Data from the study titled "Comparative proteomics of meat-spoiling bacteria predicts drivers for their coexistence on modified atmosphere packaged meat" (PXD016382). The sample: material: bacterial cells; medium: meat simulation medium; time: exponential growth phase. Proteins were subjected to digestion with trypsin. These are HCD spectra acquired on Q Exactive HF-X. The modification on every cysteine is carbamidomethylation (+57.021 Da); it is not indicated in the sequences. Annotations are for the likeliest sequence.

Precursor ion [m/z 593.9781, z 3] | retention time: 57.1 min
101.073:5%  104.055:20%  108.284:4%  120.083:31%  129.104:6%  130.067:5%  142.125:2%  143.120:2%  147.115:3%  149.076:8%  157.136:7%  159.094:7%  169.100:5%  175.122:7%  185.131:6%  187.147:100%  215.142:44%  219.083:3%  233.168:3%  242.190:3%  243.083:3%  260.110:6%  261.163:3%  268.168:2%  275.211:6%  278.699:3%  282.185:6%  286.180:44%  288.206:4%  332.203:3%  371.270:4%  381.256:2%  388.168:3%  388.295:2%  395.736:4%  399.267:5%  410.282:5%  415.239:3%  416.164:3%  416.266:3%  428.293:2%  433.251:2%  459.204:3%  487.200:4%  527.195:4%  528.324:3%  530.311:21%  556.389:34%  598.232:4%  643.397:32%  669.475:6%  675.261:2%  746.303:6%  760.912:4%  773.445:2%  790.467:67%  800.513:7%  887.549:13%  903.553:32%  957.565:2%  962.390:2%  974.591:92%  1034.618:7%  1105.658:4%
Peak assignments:
Imm-Q	101.073
Imm-M	104.055
Imm-F	120.083
y1-H2O	129.104
y1	147.115
Imm-W	159.094
b2-NH3	243.083
b2	260.110
y2	275.211
y5 2+	278.699
int IPA	282.185
y3-NH3	371.270
y3	388.295
int PAIK	410.282
int N(deam)GGW	416.164
y5	556.389
y6	669.475
b6	675.261
b7	746.303
y14 2+	760.912
y7	800.513
y8	887.549
b9-H2O	962.390
y9	1034.618
y10	1105.658
Plausible peptides:
1. MQN(deam)GGWAFSMIPAIKK, probability 95%
Molecular formula: C81H126N20O21S2
Calculated mass: 1778.8848 Da
Mass error: +15.5 ppm
Explained intensity: 27%
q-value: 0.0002
Precursor neutral mass: 1778.912 Da